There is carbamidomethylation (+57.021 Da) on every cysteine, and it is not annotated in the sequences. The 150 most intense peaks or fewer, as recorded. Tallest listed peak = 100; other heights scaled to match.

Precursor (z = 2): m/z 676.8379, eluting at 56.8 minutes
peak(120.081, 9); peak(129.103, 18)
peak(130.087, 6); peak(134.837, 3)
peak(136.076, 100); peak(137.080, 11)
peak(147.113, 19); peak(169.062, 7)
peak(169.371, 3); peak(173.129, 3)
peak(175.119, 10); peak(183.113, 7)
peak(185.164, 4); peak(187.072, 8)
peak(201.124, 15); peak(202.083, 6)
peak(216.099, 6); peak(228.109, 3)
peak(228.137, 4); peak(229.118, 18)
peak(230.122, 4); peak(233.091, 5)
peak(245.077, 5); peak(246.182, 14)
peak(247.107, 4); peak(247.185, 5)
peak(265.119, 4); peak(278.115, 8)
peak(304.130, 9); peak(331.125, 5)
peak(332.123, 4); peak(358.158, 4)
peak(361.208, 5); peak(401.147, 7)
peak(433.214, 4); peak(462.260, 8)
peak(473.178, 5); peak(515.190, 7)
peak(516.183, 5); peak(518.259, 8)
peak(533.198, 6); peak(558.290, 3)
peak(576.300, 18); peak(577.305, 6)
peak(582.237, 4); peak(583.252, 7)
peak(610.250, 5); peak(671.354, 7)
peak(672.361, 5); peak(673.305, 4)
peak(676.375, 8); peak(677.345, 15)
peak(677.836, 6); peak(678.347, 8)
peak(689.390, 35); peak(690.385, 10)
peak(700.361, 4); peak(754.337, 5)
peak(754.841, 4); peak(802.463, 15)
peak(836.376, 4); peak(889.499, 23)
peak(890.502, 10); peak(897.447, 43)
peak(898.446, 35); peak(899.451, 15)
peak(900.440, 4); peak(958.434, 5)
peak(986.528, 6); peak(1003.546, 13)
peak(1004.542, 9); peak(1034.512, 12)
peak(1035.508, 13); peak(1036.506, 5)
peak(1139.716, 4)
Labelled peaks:
147.113 → y(1)
246.182 → y(2)
361.208 → y(3)
462.260 → y(4)
576.300 → y(5)
689.390 → y(6)
802.463 → y(7)
889.499 → y(8)
1003.546 → y(9)
187.072 → b(2)
129.103 → y(1)-H2O
130.087 → y(1)-NH3
558.290 → y(5)-H2O
986.528 → y(9)-NH3
169.062 → b(2)-H2O
332.123 → b(3)-H2O
533.198 → b(5)-H2O
173.129 → internal-SL-CO
183.113 → internal-SL-H2O
201.124 → internal-SL
202.083 → internal-NS
216.099 → internal-NT
228.137 → internal-LN
278.115 → internal-YN
331.125 → internal-NTD
136.076 → immonium Y
137.080 → immonium Y isotope
247.185 → y(2) isotope
577.305 → y(5) isotope
890.502 → y(8) isotope
1004.542 → y(9) isotope
Candidates:
1. EGYNSLLNTDVK, 0.99
Molecular formula: C58H93N15O22
Monoisotopic mass: 1351.6620 Da
Intensity explained: 53%
Cleavages seen: 10 of 11
Measured neutral mass: 1351.661 Da

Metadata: For digestion, trypsin was used. Data were collected on Q Exactive HF.